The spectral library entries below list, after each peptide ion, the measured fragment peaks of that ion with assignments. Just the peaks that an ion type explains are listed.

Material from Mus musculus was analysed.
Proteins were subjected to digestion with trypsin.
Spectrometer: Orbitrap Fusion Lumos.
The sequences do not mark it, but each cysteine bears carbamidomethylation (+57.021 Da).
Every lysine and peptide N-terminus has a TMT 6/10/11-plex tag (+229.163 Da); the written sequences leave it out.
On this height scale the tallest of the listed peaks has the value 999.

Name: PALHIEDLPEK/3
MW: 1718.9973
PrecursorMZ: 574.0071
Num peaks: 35
199.108 28 internal PE-CO
215.139 18 internal IE-CO
223.156 34 internal LH-CO
227.067 12 internal ED-H2O
227.103 17 internal PE
230.171 261 intact tag
243.134 33 internal IE
245.078 22 internal ED
251.151 31 internal LH
301.690 89 y_3^2
324.706 473 b_4^2
358.162 65 internal IED
370.266 58 a_2
376.277 363 y_1
381.248 65 b_5^2
398.261 331 b_2
445.770 60 b_6^2
483.350 125 a_3
487.309 29 y_2-H2O
494.279 16 b_7-H2O^2
495.221 30 internal HIED
503.283 183 b_7^2
505.320 188 y_2
511.345 999 b_3
584.362 17 y_3-H2O
602.372 601 y_3
620.409 98 a_4
648.405 312 b_4
715.457 89 y_4
761.489 13 b_5
830.484 44 y_5
890.531 10 b_6
941.515 19 y_6-H2O
959.526 47 y_6
1005.558 49 b_7
Confidence in the match: 99%

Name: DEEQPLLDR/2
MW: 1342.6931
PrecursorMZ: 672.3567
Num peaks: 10
158.093 185 y_1-NH3
175.119 999 y_1
273.120 203 y_2-NH3
345.197 437 b_1
575.286 220 a_3
603.283 353 b_3
703.347 310 a_4
731.341 832 b_4
870.470 269 y_7
999.508 281 y_8
Confidence in the match: 99%

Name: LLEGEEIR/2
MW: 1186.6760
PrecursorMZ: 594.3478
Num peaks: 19
158.093 145 y_1-NH3
175.119 572 y_1
230.171 999 intact tag
271.177 104 y_2-NH3
288.204 596 y_2
315.260 177 a_1
316.115 60 internal EGE
343.255 279 b_1
417.247 103 y_3
456.340 193 b_2
585.382 194 b_3
603.311 183 y_5
642.404 217 b_4
732.354 66 y_6
743.453 153 a_5
771.447 354 b_5
845.439 184 y_7
872.495 150 a_6
900.489 353 b_6
Confidence in the match: 99%

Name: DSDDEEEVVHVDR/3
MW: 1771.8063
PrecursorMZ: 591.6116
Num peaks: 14
175.119 836 y_1
230.170 327 intact tag
237.135 208 internal VH
263.641 392 y_4^2
345.198 395 b_1
389.214 217 y_3
526.275 675 y_4
547.255 282 b_3
625.344 465 y_5
662.284 999 b_4
791.326 267 b_5
892.378 313 a_6
920.366 248 b_6
1049.416 273 b_7
Confidence in the match: 99%

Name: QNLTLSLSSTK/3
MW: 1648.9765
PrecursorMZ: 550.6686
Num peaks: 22
173.129 267 internal LS-CO
201.124 191 internal LS
230.171 893 intact tag
358.230 177 b_1
376.277 999 y_1
459.313 70 y_2-H2O
472.273 736 b_2
477.325 411 y_2
557.363 152 a_3
564.357 494 y_3
585.357 498 b_3
651.389 751 y_4
658.411 81 a_4
668.395 423 b_4-H2O
686.406 661 b_4
764.473 85 y_5
781.478 71 b_5-H2O
799.489 249 b_5
851.507 86 y_6
858.525 84 a_6
868.511 451 b_6-H2O
886.521 297 b_6
Confidence in the match: 99%